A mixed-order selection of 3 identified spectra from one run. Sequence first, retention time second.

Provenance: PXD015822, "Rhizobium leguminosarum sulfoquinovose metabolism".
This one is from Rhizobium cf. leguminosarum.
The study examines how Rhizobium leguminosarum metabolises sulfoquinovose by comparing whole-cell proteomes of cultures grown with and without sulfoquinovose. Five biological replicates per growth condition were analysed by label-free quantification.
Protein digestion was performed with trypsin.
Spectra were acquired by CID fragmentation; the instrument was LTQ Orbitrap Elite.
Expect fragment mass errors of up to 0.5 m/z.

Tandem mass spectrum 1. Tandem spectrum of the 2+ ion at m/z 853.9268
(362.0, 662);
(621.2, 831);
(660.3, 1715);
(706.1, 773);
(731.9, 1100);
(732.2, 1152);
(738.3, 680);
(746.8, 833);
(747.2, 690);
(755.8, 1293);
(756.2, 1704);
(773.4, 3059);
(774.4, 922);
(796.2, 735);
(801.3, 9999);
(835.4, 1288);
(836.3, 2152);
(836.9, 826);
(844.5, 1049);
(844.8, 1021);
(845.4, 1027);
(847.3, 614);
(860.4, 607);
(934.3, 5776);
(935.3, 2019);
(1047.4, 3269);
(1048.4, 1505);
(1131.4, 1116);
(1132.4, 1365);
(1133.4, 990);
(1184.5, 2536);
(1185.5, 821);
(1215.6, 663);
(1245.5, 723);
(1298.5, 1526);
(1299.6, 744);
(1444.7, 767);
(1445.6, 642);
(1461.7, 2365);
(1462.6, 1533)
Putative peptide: PVVLNHLSPEEMDAR - 99%
Interpreted peaks:
(362.0, 662) unknown;
(621.2, 831) y5;
(660.3, 1715) b6;
(706.1, 773) y12++;
(731.9, 1100) unknown;
(732.2, 1152) y6-H2O;
(738.3, 680) unknown;
(746.8, 833) y13-H2O++;
(747.2, 690) unknown;
(755.8, 1293) y13++;
(756.2, 1704) unknown;
(773.4, 3059) b7;
(774.4, 922) b7 isotope;
(796.2, 735) y14-H2O++;
(801.3, 9999) unknown;
(835.4, 1288) unknown;
(836.3, 2152) unknown;
(836.9, 826) unknown;
(844.5, 1049) unknown;
(844.8, 1021) parent-H2O++;
(845.4, 1027) unknown;
(847.3, 614) y7;
(860.4, 607) b8;
(934.3, 5776) y8;
(935.3, 2019) y8 isotope;
(1047.4, 3269) y9;
(1048.4, 1505) y9 isotope;
(1131.4, 1116) unknown;
(1132.4, 1365) unknown;
(1133.4, 990) unknown;
(1184.5, 2536) y10;
(1185.5, 821) y10 isotope;
(1215.6, 663) b11;
(1245.5, 723) unknown;
(1298.5, 1526) y11;
(1299.6, 744) y11 isotope;
(1444.7, 767) b13-NH3;
(1445.6, 642) b13-NH3 isotope;
(1461.7, 2365) b13;
(1462.6, 1533) b13 isotope
RT (min): 48.3

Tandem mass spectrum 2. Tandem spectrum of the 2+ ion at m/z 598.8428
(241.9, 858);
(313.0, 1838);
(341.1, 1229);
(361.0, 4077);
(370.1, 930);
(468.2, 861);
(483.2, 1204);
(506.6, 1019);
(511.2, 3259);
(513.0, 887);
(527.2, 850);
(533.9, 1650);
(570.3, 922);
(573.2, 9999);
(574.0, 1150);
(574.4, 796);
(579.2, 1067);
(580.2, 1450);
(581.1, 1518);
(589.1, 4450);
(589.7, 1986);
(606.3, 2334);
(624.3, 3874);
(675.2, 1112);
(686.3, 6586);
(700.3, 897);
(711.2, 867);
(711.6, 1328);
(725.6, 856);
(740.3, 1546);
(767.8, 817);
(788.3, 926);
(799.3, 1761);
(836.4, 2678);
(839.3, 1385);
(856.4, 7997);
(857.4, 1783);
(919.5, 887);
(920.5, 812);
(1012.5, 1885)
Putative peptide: IAGVGLLPDWR - 99%
Interpreted peaks:
(241.9, 858) b3;
(313.0, 1838) unknown;
(341.1, 1229) b4;
(361.0, 4077) y2;
(370.1, 930) a5;
(468.2, 861) unknown;
(483.2, 1204) a6;
(506.6, 1019) y9++;
(511.2, 3259) b6;
(513.0, 887) unknown;
(527.2, 850) unknown;
(533.9, 1650) unknown;
(570.3, 922) unknown;
(573.2, 9999) y4;
(574.0, 1150) y4 isotope;
(574.4, 796) unknown;
(579.2, 1067) unknown;
(580.2, 1450) unknown;
(581.1, 1518) unknown;
(589.1, 4450) unknown;
(589.7, 1986) parent-H2O++;
(606.3, 2334) b7-H2O;
(624.3, 3874) b7;
(675.2, 1112) unknown;
(686.3, 6586) y5;
(700.3, 897) unknown;
(711.2, 867) unknown;
(711.6, 1328) unknown;
(725.6, 856) unknown;
(740.3, 1546) unknown;
(767.8, 817) unknown;
(788.3, 926) unknown;
(799.3, 1761) y6;
(836.4, 2678) b9;
(839.3, 1385) unknown;
(856.4, 7997) y7;
(857.4, 1783) y7 isotope;
(919.5, 887) unknown;
(920.5, 812) unknown;
(1012.5, 1885) y9
RT (min): 83.5

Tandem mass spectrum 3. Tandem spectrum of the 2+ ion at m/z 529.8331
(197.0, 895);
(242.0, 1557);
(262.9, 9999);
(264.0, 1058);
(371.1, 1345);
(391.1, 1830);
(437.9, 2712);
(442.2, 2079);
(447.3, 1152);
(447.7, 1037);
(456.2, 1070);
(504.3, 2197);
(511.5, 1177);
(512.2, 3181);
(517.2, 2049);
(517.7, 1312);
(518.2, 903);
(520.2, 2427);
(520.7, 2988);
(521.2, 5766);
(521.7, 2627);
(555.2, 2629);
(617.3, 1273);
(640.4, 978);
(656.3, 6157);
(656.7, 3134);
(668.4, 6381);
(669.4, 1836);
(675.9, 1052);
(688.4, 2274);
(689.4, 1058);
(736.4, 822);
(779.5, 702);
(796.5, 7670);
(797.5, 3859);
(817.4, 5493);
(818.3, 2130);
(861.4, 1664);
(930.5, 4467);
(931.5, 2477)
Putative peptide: KIEAIIKPF - 99%
Interpreted peaks:
(197.0, 895) unknown;
(242.0, 1557) b2;
(262.9, 9999) y2;
(264.0, 1058) unknown;
(371.1, 1345) b3;
(391.1, 1830) y3;
(437.9, 2712) unknown;
(442.2, 2079) b4;
(447.3, 1152) b8++;
(447.7, 1037) unknown;
(456.2, 1070) unknown;
(504.3, 2197) y4;
(511.5, 1177) unknown;
(512.2, 3181) unknown;
(517.2, 2049) unknown;
(517.7, 1312) unknown;
(518.2, 903) unknown;
(520.2, 2427) unknown;
(520.7, 2988) unknown;
(521.2, 5766) parent-H2O++;
(521.7, 2627) unknown;
(555.2, 2629) b5;
(617.3, 1273) y5;
(640.4, 978) a6;
(656.3, 6157) unknown;
(656.7, 3134) unknown;
(668.4, 6381) b6;
(669.4, 1836) b6 isotope;
(675.9, 1052) unknown;
(688.4, 2274) y6;
(689.4, 1058) y6 isotope;
(736.4, 822) unknown;
(779.5, 702) b7-NH3;
(796.5, 7670) b7;
(797.5, 3859) b7 isotope;
(817.4, 5493) y7;
(818.3, 2130) y7 isotope;
(861.4, 1664) unknown;
(930.5, 4467) y8;
(931.5, 2477) y8 isotope
RT (min): 53.5